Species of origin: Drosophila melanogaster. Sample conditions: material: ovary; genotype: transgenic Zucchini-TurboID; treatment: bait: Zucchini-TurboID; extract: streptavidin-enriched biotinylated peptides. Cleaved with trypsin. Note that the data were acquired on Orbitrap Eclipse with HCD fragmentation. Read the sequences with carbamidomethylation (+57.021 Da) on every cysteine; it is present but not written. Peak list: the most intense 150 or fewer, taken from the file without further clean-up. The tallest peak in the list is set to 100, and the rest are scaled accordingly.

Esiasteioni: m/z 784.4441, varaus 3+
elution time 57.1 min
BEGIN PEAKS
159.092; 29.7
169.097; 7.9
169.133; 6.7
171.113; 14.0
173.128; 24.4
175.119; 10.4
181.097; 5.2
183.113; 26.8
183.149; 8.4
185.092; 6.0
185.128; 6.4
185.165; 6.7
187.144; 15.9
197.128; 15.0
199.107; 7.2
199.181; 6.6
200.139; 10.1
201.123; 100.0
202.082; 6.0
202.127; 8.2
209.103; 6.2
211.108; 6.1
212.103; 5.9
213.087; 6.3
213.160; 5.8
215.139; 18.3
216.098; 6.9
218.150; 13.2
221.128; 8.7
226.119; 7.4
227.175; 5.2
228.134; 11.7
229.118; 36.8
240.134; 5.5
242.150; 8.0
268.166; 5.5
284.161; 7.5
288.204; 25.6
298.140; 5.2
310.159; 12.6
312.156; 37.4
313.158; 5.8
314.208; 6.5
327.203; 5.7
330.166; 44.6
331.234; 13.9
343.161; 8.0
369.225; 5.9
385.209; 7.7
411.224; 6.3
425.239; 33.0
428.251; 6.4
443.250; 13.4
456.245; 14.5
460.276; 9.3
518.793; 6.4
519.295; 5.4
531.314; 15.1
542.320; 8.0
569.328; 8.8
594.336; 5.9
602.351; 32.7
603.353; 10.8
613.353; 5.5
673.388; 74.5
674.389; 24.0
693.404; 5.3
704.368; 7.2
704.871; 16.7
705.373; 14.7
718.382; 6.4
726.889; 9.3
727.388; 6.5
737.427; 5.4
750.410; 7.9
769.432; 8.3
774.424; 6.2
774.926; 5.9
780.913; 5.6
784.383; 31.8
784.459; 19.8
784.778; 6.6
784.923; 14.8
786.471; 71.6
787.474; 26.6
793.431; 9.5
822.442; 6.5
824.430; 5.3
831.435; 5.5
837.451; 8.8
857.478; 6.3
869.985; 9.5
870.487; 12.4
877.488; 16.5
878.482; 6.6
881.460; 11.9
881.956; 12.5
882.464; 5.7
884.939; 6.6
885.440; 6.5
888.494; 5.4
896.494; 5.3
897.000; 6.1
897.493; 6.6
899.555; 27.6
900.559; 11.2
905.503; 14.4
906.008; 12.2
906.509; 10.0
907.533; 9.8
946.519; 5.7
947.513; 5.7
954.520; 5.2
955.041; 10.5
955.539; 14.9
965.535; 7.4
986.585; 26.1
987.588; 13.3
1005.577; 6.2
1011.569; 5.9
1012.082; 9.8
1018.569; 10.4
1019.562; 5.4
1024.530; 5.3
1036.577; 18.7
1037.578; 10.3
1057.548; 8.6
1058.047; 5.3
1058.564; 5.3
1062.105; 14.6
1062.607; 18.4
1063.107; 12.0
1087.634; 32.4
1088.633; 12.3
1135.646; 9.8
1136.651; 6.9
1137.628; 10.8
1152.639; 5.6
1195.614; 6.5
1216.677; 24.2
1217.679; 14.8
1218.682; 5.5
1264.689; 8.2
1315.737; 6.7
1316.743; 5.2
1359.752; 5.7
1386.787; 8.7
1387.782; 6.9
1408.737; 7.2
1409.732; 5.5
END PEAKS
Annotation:
y2 +AK	218.150
y3 +L	331.234
y4 +E	460.276
y5 +A	531.314
y6 +A	602.351
y7 +A	673.388
y8 +L	786.471
y9 +L	899.555
y10 +S	986.585
y11 +T	1087.634
y12 +E	1216.677
y13 +V	1315.737
y14 +A	1386.787
y17++ +HSK	869.985
y18++ +A	905.503
y19++ +V	955.041
y21++ +TL	1062.105
b2 +DI	229.118
b3 +T	330.166
b4 +L	443.250
b5 +V	542.320
b6 +A	613.353
b7 +H	750.410
b8 +S	837.451
b9 +K	965.535
b10 +A	1036.577
b10++	518.793
b11 +V	1135.646
b12 +E	1264.689
b14++ +TS	726.889
b19++	946.519
y2-H2O	200.139
y3-NH3	314.208
y18-H2O++	896.494
b2-H2O	211.108
b3-H2O	312.156
b4-H2O	425.239
b10-H2O	1018.569
b15-H2O++	774.424
a2	201.123
internal VA	171.113
internal LA	185.128
internal LV-CO	185.165
internal IT-CO	187.144
internal IT-H2O	197.128
internal LL-CO	199.181
internal AH	209.103
internal LV	213.160
internal IT	215.139
internal LL	227.175
internal LAAA	327.203
internal AAAE	343.161
internal AAEL	385.209
internal KAVE	428.251
a2 iso1	202.127
b3-H2O iso1	313.158
b10++ iso1	519.295
y6 iso1	603.353
y7 iso1	674.389
b14++ iso1	727.388
b15-H2O++ iso1	774.926
y8 iso1	787.474
y17++ iso1	870.487
y18-H2O++ iso1	897.000
y9 iso1	900.559
y18++ iso1	906.008
y18++ iso2	906.509
y19++ iso1	955.539
y10 iso1	987.588
b10 iso1	1037.578
y21++ iso1	1062.607
y21++ iso2	1063.107
y11 iso1	1088.633
b11 iso1	1136.651
y12 iso1	1217.679
y12 iso2	1218.682
y13 iso1	1316.743
y14 iso1	1387.782
Shortlist:
- DITLVAHSKAVETSLLAAAELAK (firm, 99%)
Mods: none | Precursor error: -0.1 ppm | Bonds covered: 20 of 22 | Protein match: Pyruvate dehydrogenase E1 component subunit beta, mitochondrial (Pdhb, Q7K5K3) | Residues: 232-254 | Organism: Drosophila melanogaster | Observed mass: 2350.310 Da | Order not fixed by the main ion series: D1-I2, A22-K23